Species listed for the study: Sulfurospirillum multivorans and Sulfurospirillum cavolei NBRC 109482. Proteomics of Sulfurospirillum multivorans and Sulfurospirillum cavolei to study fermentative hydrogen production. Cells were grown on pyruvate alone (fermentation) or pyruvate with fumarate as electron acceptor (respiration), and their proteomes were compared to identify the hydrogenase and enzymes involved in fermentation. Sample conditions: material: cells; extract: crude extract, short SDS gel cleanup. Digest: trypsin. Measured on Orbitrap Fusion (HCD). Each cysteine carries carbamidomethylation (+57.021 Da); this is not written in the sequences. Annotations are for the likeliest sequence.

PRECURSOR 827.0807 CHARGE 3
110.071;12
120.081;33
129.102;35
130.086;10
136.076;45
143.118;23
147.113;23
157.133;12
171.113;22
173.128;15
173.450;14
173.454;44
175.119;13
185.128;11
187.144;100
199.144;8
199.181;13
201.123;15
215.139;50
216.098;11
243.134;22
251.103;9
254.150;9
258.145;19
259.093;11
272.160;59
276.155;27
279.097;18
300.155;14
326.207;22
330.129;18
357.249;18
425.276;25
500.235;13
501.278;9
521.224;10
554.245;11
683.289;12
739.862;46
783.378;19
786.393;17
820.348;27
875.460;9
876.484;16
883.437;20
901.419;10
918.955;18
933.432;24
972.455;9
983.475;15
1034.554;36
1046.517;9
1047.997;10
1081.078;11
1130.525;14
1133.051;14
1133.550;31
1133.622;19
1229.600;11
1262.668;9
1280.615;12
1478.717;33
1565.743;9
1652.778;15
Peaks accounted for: y1 at 147.113; y2 at 276.155; y4 at 554.245; y5 at 683.289; y6 at 820.348; y7 at 933.432; y8 at 1046.517; y9 at 1133.550; y10 at 1280.615; y12 at 1478.717; y12 2+ at 739.862; y13 at 1565.743; y13 2+ at 783.378; y14 at 1652.778; y15 2+ at 883.437; y16 2+ at 918.955; y17 2+ at 983.475; y18 2+ at 1047.997; y20 2+ at 1133.051; b2 at 215.139; b3 at 272.160; y1-H2O at 129.102; y1-NH3 at 130.086; y2-H2O at 258.145; b3-H2O at 254.150; a2 at 187.144; LG-CO internal at 143.118; AI-CO internal at 157.133; LG internal at 171.113; IS-CO internal at 173.128; AI internal at 185.128; IS internal at 201.123; LE internal at 243.134; YD-CO internal at 251.103; EE internal at 259.093; YD internal at 279.097; GLE internal at 300.155; EEA internal at 330.129; Imm-H at 110.071; Imm-F at 120.081; Imm-Y at 136.076
First choice: TLGLEEAISSPTFSILHEYDEK, probability 99%
Modified residues: none; Formula: C111H171N25O39; Calculated mass: 2478.2166 Da; Precursor error: +1.5 ppm; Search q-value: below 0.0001; Protein match: tRNA threonylcarbamoyladenosine biosynthesis protein TsaE (SMUL_1504, A0AA86ALQ4); Protein's organism: Sulfurospirillum multivorans